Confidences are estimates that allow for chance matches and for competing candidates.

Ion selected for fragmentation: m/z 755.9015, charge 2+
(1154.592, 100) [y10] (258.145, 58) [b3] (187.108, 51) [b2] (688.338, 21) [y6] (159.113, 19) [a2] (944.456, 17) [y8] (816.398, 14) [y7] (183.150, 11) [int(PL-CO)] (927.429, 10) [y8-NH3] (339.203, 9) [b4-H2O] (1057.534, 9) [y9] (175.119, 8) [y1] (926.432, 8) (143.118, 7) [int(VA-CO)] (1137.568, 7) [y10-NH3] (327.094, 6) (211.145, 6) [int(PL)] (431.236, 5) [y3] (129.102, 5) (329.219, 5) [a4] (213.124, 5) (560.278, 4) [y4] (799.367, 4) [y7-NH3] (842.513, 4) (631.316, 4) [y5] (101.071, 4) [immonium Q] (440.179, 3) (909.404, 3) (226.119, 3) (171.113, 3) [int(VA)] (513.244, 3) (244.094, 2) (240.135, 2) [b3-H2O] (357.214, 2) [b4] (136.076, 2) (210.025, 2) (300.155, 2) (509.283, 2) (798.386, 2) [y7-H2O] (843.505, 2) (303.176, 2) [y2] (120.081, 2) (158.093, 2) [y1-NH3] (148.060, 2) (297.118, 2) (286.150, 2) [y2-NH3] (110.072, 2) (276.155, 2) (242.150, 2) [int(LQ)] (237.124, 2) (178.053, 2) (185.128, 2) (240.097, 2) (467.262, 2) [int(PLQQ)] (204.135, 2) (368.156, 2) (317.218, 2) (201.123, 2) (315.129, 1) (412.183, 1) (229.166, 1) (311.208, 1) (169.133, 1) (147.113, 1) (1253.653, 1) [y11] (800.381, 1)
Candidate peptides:
- SVAVPLQQGAEQQR [99%]
Modified residues: none
Molecular formula: C63H107N21O22
Monoisotopic mass: 1509.7900 Da
Mass error: -1.0 ppm
Share of listed intensity explained: 82%
Bonds covered: 12 of 13
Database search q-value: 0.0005
From protein: Protein transport protein Sec31A (Sec31a, Q3UPL0)
Location: 409-422
Species: Mus musculus
Measured neutral mass: 1509.788 Da
Cleavage: one end was not made by the enzyme
Order not fixed by the main ion series: S1-V2

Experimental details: The sample under study is from Mus musculus. The study asks whether obesity and type 2 diabetes-like metabolic conditions increase glycation, glycoxidation and carbonylation of proteins in antigen presenting cells. Dendritic cells were isolated from leptin-deficient Ob/Ob mice and age-matched C57BL/6 controls in biological triplicates, and label-free bottom-up proteomics mapped redox-mediated post-translational modifications. Protein cleavage by trypsin. The mass spectrometer was Q Exactive HF.